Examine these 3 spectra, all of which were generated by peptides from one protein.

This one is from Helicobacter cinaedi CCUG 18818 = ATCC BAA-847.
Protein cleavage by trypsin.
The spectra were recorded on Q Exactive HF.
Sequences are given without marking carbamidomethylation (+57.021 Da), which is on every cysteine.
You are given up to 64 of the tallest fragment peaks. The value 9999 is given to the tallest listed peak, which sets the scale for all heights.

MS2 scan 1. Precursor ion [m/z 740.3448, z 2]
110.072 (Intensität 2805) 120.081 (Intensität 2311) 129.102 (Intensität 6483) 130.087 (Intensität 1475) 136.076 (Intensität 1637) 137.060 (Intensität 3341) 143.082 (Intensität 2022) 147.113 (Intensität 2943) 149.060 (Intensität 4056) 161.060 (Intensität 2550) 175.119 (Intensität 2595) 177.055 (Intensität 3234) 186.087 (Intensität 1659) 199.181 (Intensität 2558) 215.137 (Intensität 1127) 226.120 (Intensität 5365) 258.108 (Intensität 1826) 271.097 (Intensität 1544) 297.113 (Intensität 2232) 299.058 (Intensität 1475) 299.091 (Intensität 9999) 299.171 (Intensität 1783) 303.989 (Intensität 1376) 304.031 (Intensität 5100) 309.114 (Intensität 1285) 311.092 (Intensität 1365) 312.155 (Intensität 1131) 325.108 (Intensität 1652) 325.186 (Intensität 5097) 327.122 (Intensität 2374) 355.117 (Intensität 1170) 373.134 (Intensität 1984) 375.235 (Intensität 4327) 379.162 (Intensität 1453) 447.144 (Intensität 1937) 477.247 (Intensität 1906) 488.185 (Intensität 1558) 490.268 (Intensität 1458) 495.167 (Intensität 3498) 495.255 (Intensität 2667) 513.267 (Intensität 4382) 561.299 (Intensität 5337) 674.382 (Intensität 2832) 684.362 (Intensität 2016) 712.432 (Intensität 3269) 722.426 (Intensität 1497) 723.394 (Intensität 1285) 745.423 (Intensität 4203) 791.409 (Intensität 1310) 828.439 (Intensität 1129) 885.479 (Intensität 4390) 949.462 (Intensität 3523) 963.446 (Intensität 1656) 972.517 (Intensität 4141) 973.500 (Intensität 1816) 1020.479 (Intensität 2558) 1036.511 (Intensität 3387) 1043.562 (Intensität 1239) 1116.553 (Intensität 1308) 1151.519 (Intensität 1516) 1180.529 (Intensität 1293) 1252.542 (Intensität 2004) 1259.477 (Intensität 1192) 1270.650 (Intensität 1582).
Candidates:
1) AADDASGM(ox)AIADSLR (confidence 99%)
Assigned peaks:
110.072 (Intensität 2805)[unknown] 120.081 (Intensität 2311)[unknown] 129.102 (Intensität 6483)[unknown] 130.087 (Intensität 1475)[unknown] 136.076 (Intensität 1637)[unknown] 137.060 (Intensität 3341)[unknown] 143.082 (Intensität 2022)[b2] 147.113 (Intensität 2943)[unknown] 149.060 (Intensität 4056)[unknown] 161.060 (Intensität 2550)[unknown] 175.119 (Intensität 2595)[y1] 177.055 (Intensität 3234)[unknown] 186.087 (Intensität 1659)[unknown] 199.181 (Intensität 2558)[unknown] 215.137 (Intensität 1127)[unknown] 226.120 (Intensität 5365)[unknown] 258.108 (Intensität 1826)[b3] 271.097 (Intensität 1544)[unknown] 297.113 (Intensität 2232)[unknown] 299.058 (Intensität 1475)[unknown] 299.091 (Intensität 9999)[unknown] 299.171 (Intensität 1783)[unknown] 303.989 (Intensität 1376)[unknown] 304.031 (Intensität 5100)[unknown] 309.114 (Intensität 1285)[unknown] 311.092 (Intensität 1365)[unknown] 312.155 (Intensität 1131)[unknown] 325.108 (Intensität 1652)[unknown] 325.186 (Intensität 5097)[unknown] 327.122 (Intensität 2374)[unknown] 355.117 (Intensität 1170)[unknown] 373.134 (Intensität 1984)[b4] 375.235 (Intensität 4327)[y3] 379.162 (Intensität 1453)[unknown] 447.144 (Intensität 1937)[unknown] 477.247 (Intensität 1906)[unknown] 488.185 (Intensität 1558)[unknown] 490.268 (Intensität 1458)[y4] 495.167 (Intensität 3498)[unknown] 495.255 (Intensität 2667)[unknown] 513.267 (Intensität 4382)[unknown] 561.299 (Intensität 5337)[y5] 674.382 (Intensität 2832)[y6] 684.362 (Intensität 2016)[unknown] 712.432 (Intensität 3269)[unknown] 722.426 (Intensität 1497)[unknown] 723.394 (Intensität 1285)[unknown] 745.423 (Intensität 4203)[y7] 791.409 (Intensität 1310)[unknown] 828.439 (Intensität 1129)[unknown] 885.479 (Intensität 4390)[y9-CH4SO] 949.462 (Intensität 3523)[unknown] 963.446 (Intensität 1656)[unknown] 972.517 (Intensität 4141)[y10-CH4SO] 973.500 (Intensität 1816)[unknown] 1020.479 (Intensität 2558)[unknown] 1036.511 (Intensität 3387)[y10] 1043.562 (Intensität 1239)[unknown] 1116.553 (Intensität 1308)[unknown] 1151.519 (Intensität 1516)[unknown] 1180.529 (Intensität 1293)[unknown] 1252.542 (Intensität 2004)[unknown] 1259.477 (Intensität 1192)[unknown] 1270.650 (Intensität 1582)[unknown].

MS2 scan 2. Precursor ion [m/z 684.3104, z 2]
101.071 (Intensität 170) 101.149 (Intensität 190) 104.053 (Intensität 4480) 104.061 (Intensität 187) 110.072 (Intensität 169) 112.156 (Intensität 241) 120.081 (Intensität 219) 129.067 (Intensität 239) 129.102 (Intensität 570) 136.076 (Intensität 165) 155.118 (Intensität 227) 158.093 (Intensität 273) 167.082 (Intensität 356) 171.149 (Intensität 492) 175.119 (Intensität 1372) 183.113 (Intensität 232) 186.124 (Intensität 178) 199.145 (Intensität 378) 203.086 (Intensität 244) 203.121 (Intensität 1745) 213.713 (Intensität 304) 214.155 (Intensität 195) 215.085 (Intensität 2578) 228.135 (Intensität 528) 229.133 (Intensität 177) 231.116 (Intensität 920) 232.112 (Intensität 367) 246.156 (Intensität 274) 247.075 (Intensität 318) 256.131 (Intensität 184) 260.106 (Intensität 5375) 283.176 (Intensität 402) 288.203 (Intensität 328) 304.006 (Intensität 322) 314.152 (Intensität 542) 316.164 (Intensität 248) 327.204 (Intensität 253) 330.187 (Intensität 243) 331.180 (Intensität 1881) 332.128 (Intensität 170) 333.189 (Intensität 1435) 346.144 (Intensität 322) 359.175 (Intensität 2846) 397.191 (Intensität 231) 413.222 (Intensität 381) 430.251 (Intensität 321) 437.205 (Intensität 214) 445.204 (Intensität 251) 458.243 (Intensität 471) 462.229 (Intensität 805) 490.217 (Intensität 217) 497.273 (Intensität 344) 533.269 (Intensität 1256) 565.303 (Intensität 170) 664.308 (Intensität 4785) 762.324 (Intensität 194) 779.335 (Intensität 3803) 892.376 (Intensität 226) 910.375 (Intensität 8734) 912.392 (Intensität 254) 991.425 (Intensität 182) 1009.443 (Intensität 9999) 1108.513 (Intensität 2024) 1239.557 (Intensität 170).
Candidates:
1) GAMVVMDMAESAR (confidence 99%)
Assigned peaks:
101.071 (Intensität 170)[a2] 101.149 (Intensität 190)[unknown] 104.053 (Intensität 4480)[immonium M] 104.061 (Intensität 187)[unknown] 110.072 (Intensität 169)[unknown] 112.156 (Intensität 241)[unknown] 120.081 (Intensität 219)[unknown] 129.067 (Intensität 239)[b2] 129.102 (Intensität 570)[unknown] 136.076 (Intensität 165)[unknown] 155.118 (Intensität 227)[unknown] 158.093 (Intensität 273)[y1-NH3] 167.082 (Intensität 356)[unknown] 171.149 (Intensität 492)[VV-CO internal] 175.119 (Intensität 1372)[y1] 183.113 (Intensität 232)[unknown] 186.124 (Intensität 178)[unknown] 199.145 (Intensität 378)[VV internal] 203.086 (Intensität 244)[AM internal] 203.121 (Intensität 1745)[MV-CO internal] 213.713 (Intensität 304)[unknown] 214.155 (Intensität 195)[unknown] 215.085 (Intensität 2578)[unknown] 228.135 (Intensität 528)[unknown] 229.133 (Intensität 177)[unknown] 231.116 (Intensität 920)[MV internal] 232.112 (Intensität 367)[a3] 246.156 (Intensität 274)[y2] 247.075 (Intensität 318)[MD internal] 256.131 (Intensität 184)[unknown] 260.106 (Intensität 5375)[b3] 283.176 (Intensität 402)[unknown] 288.203 (Intensität 328)[unknown] 304.006 (Intensität 322)[unknown] 314.152 (Intensität 542)[unknown] 316.164 (Intensität 248)[y3-NH3] 327.204 (Intensität 253)[unknown] 330.187 (Intensität 243)[MVV internal] 331.180 (Intensität 1881)[a4] 332.128 (Intensität 170)[MAE internal] 333.189 (Intensität 1435)[y3] 346.144 (Intensität 322)[VMD internal] 359.175 (Intensität 2846)[b4] 397.191 (Intensität 231)[unknown] 413.222 (Intensität 381)[unknown] 430.251 (Intensität 321)[a5] 437.205 (Intensität 214)[unknown] 445.204 (Intensität 251)[y4-NH3] 458.243 (Intensität 471)[b5] 462.229 (Intensität 805)[y4] 490.217 (Intensität 217)[unknown] 497.273 (Intensität 344)[unknown] 533.269 (Intensität 1256)[y5] 565.303 (Intensität 170)[unknown] 664.308 (Intensität 4785)[y6] 762.324 (Intensität 194)[unknown] 779.335 (Intensität 3803)[y7] 892.376 (Intensität 226)[unknown] 910.375 (Intensität 8734)[y8] 912.392 (Intensität 254)[unknown] 991.425 (Intensität 182)[y9-H2O] 1009.443 (Intensität 9999)[y9] 1108.513 (Intensität 2024)[y10] 1239.557 (Intensität 170)[y11].

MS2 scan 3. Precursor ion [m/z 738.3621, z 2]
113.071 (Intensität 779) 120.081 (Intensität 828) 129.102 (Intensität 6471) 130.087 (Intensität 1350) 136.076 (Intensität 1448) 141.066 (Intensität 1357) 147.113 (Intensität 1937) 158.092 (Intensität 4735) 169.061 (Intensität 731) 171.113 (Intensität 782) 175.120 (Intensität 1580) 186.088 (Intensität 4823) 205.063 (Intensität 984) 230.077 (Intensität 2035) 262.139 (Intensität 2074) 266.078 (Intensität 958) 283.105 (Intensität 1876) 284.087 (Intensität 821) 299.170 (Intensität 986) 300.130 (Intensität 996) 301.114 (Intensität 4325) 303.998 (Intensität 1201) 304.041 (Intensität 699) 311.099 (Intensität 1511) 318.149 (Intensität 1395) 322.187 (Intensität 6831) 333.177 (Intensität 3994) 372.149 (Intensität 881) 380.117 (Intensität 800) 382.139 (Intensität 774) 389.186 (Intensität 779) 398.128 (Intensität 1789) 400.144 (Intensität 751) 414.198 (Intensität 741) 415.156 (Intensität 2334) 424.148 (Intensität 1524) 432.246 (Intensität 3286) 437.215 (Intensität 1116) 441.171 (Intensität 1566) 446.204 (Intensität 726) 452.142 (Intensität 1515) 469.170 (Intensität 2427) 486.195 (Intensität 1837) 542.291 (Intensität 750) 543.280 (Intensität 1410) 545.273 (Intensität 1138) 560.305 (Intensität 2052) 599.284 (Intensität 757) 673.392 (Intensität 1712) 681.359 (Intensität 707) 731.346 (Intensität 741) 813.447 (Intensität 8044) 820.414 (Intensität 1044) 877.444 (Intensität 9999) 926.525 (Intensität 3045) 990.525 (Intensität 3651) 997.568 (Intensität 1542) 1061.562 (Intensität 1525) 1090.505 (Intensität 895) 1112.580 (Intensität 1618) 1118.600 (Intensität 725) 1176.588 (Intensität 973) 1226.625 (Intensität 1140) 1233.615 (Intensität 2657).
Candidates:
1) NANDAIGM(ox)IQVADK (confidence 99%)
Assigned peaks:
113.071 (Intensität 779)[unknown] 120.081 (Intensität 828)[unknown] 129.102 (Intensität 6471)[y1-H2O] 130.087 (Intensität 1350)[y1-NH3] 136.076 (Intensität 1448)[unknown] 141.066 (Intensität 1357)[unknown] 147.113 (Intensität 1937)[y1] 158.092 (Intensität 4735)[a2] 169.061 (Intensität 731)[b2-NH3] 171.113 (Intensität 782)[IG internal] 175.120 (Intensität 1580)[unknown] 186.088 (Intensität 4823)[b2] 205.063 (Intensität 984)[GM(ox) internal] 230.077 (Intensität 2035)[ND internal] 262.139 (Intensität 2074)[y2] 266.078 (Intensität 958)[unknown] 283.105 (Intensität 1876)[b3-NH3] 284.087 (Intensität 821)[unknown] 299.170 (Intensität 986)[QVA internal] 300.130 (Intensität 996)[b3] 301.114 (Intensität 4325)[AND internal] 303.998 (Intensität 1201)[unknown] 304.041 (Intensität 699)[unknown] 311.099 (Intensität 1511)[unknown] 318.149 (Intensität 1395)[IGM(ox) internal] 322.187 (Intensität 6831)[unknown] 333.177 (Intensität 3994)[y3] 372.149 (Intensität 881)[ANDA internal] 380.117 (Intensität 800)[unknown] 382.139 (Intensität 774)[unknown] 389.186 (Intensität 779)[M(ox)IQ internal] 398.128 (Intensität 1789)[b4-NH3] 400.144 (Intensität 751)[unknown] 414.198 (Intensität 741)[NDAI internal] 415.156 (Intensität 2334)[b4] 424.148 (Intensität 1524)[unknown] 432.246 (Intensität 3286)[y4] 437.215 (Intensität 1116)[unknown] 441.171 (Intensität 1566)[unknown] 446.204 (Intensität 726)[GM(ox)IQ internal] 452.142 (Intensität 1515)[unknown] 469.170 (Intensität 2427)[b5-NH3] 486.195 (Intensität 1837)[b5] 542.291 (Intensität 750)[y5-H2O] 543.280 (Intensität 1410)[y5-NH3] 545.273 (Intensität 1138)[unknown] 560.305 (Intensität 2052)[y5] 599.284 (Intensität 757)[b6] 673.392 (Intensität 1712)[y6] 681.359 (Intensität 707)[unknown] 731.346 (Intensität 741)[unknown] 813.447 (Intensität 8044)[y8-CH4SO] 820.414 (Intensität 1044)[y7] 877.444 (Intensität 9999)[y8] 926.525 (Intensität 3045)[y9-CH4SO] 990.525 (Intensität 3651)[y9] 997.568 (Intensität 1542)[y10-CH4SO] 1061.562 (Intensität 1525)[y10] 1090.505 (Intensität 895)[unknown] 1112.580 (Intensität 1618)[unknown] 1118.600 (Intensität 725)[unknown] 1176.588 (Intensität 973)[y11] 1226.625 (Intensität 1140)[unknown] 1233.615 (Intensität 2657)[unknown].

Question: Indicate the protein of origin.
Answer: Flagellin (flaB, A0AAI8MNV5).

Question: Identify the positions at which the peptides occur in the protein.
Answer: AADDASGMAIADSLR (41-55), NANDAIGMIQVADK (67-80), GAMVVMDMAESAR (423-435).

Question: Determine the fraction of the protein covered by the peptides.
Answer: They account for 42 of the protein's 514 residues (8%).